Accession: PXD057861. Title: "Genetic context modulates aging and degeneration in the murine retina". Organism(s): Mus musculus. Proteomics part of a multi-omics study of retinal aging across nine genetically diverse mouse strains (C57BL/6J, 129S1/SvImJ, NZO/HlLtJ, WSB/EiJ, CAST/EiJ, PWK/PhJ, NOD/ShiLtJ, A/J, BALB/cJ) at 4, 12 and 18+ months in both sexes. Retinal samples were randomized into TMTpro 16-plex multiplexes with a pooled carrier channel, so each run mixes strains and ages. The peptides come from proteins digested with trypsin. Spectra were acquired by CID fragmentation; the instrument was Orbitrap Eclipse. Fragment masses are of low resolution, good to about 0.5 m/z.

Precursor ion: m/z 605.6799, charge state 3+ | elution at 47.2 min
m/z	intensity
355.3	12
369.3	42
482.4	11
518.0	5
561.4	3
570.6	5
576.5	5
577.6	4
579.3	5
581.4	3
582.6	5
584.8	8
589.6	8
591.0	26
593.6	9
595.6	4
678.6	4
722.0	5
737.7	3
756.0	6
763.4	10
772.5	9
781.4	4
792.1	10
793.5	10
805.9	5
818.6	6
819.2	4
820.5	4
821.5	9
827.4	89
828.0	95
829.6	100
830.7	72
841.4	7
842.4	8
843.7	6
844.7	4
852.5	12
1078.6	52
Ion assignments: 355.3: y3-H2O+; 369.3: b1++; 482.4: b3++ or y9-H2O++; 518.0: b4++; 561.4: b5++; 678.6: b7++; 722.0: b8++; 737.7: b1+; 763.4: b9-H2O++ or y7-H2O+; 772.5: b9++; 781.4: y7+; 852.5: y8+; 1078.6: y10+
Potential peptides:
  (tmtpro)-K(tmtpro)PEASSFSTPR (very strong)
Modified residues: a TMTpro tag on the N-terminus and a TMTpro tag on K1 | Formula: C68[13C]14H133N17[15N]4O24 | Theoretical neutral mass: 1814.0183 Da | Precursor error: -0.3 ppm | Bond coverage: 7 of 10 | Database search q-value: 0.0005 | Order taken from the database: P2-E3, S6-F7, P10-R11